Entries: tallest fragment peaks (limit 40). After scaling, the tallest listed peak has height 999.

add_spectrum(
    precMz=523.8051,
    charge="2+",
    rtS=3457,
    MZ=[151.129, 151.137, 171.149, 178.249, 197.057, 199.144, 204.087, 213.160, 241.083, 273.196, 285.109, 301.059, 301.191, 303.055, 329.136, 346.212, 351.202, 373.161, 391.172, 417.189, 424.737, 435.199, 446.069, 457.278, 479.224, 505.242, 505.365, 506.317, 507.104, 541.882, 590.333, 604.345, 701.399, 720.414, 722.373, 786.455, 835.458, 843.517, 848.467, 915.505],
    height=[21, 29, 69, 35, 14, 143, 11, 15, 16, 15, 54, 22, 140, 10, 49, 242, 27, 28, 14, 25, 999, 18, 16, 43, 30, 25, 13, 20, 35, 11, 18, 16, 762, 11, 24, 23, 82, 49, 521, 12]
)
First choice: VVFPFPVNK, probability 0.99
Mods: none | Chemical formula: C53H79N11O11 | Calculated mass: 1045.5961 Da | Matched intensity: 77% | Neutral mass: 1045.596 Da | Residues whose order the peaks leave open: P6-V7, N8-K9
Assigned peaks: y4 (457.278); y5 (604.345); y6 (701.399); y6 2+ (351.202); y7 (848.467); y7 2+ (424.737); b2 (199.144); b3 (346.212); b5 (590.333); b7 (786.455); a2 (171.149)

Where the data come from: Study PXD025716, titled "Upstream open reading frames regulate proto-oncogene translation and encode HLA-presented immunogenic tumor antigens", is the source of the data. The biological material was derived from Homo sapiens. Sample conditions: material: CD34-enriched hematopoietic progenitor cells from mobilized blood; clinical group: benign (no hematological malignancy); extract: HLA class I peptides (W6/32 immunoaffinity); method: nano-LC-MS/MS, Orbitrap Fusion Lumos, CID, positive. No protease was added before measurement. The experiment used CID for fragmentation.